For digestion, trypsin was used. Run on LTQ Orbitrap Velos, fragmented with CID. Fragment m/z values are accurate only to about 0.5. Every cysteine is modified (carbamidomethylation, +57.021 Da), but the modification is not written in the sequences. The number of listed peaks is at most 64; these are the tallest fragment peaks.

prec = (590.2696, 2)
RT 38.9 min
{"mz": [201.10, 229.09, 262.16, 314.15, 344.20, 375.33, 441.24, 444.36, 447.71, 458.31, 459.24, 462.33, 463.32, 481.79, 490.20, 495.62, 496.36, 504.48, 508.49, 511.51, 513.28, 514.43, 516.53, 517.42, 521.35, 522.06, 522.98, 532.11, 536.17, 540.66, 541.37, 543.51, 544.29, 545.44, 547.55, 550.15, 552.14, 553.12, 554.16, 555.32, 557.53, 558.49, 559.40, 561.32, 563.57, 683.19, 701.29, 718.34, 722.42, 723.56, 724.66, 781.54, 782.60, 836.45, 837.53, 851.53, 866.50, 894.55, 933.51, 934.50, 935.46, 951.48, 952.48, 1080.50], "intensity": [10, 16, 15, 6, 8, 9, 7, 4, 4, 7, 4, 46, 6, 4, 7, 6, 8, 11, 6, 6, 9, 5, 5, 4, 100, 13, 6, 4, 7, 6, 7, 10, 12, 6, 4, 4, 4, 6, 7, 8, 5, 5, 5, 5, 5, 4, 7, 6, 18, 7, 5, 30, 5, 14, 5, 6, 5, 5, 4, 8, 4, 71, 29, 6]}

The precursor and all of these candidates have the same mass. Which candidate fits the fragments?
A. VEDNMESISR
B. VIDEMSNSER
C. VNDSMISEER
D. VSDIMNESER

Choice A (VEDNMESISR).

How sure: 99%
Fragment assignments:
| m/z | ion |
|---|---|
| 262.16 | y2+ |
| 375.33 | y3+ |
| 462.33 | y4+ |
| 722.42 | y6+ |
| 836.45 | y7+ |
| 951.48 | y8+ |
| 1080.50 | y9+ |
| 229.09 | b2+ |
| 344.20 | b3+ |
| 458.31 | b4+ |
| 718.34 | b6+ |
| 444.36 | y4-H2O+ |
| 933.51 | y8-H2O+ |
| 934.50 | y8-NH3+ |
| 441.24 | b4-NH3+ |
| 701.29 | b6-NH3+ |
| 201.10 | a2+ |
| 561.32 | a5+ |
| 463.32 | y4+ isotope |
| 723.56 | y6+ isotope |
| 837.53 | y7+ isotope |
| 935.46 | y8-NH3+ isotope |
| 952.48 | y8+ isotope |